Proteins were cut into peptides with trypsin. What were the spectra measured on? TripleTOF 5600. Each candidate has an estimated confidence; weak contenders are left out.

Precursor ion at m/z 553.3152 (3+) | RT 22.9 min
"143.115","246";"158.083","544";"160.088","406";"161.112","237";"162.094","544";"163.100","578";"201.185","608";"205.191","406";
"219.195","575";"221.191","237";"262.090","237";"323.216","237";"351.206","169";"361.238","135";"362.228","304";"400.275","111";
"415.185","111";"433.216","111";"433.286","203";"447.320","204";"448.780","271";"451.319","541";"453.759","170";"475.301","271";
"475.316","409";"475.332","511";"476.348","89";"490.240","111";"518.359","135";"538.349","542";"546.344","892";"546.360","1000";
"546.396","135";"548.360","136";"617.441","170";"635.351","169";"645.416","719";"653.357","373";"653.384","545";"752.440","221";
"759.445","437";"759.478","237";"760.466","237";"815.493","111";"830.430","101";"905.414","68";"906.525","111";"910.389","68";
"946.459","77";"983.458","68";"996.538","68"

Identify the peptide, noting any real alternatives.
- (+304.21)-GLAVNM(+15.99)VDSK(+304.21) | 0.99

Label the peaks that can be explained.
b(3) 546.360; b(4) 645.416; y(3) 653.384; y(2) 538.349; y(1) 451.319; b(2) 475.316; b(1) 362.228; b(5) 759.478; y(4) 752.440; a(2) 447.320; a(3) 518.359